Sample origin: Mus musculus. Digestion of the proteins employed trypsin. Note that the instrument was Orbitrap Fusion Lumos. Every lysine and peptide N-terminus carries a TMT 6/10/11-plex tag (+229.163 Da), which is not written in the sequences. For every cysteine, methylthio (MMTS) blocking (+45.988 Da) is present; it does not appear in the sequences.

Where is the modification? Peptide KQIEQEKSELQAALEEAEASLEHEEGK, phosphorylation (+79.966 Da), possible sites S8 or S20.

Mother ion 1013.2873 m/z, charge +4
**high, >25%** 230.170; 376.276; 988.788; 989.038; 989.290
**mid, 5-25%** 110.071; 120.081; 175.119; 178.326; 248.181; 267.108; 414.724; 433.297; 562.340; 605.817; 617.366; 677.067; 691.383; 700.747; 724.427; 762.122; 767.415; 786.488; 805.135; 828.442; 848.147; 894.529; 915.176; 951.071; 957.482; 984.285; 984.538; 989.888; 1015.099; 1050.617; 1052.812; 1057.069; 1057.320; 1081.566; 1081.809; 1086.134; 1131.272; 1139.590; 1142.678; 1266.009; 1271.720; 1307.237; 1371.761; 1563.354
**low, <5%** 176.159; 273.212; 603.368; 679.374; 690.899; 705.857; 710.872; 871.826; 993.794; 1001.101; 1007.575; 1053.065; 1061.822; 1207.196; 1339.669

KQIEQEKSELQAALEEAEAS[+79.9663]LEHEEGK, modified at S20. ion(s): b12+++ at 700.747, b13+++ at 724.427 and b13++ at 1086.134 | fits: S20 | does not fit: S8.

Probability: 99%
Marked peaks:
y1	376.276
y2	433.297
y3	562.340
y4	691.383
y5	828.442
y5++	414.724
y6	957.482
b7++	786.488
b9++	894.529
b10++	951.071
b11++	1015.099
b11+++	677.067
b12++	1050.617
b12+++	700.747
b13++	1086.134
b13+++	724.427
b14++	1142.678
b14+++	762.122
b15++	1207.196
b15+++	805.135
b16++	1271.720
b16+++	848.147
b17++	1307.237
b17+++	871.826
b18++	1371.761
y8-H3PO4	1139.590
y9-H3PO4++	605.817
y10-H3PO4	1339.669
y11-H3PO4++	705.857
precursor-H3PO4++++	988.788
int. EH	267.108
immonium H	110.071
intact tag	230.170
precursor-H3PO4++++ 13C	989.038
precursor-H3PO4++++ 13C2	989.290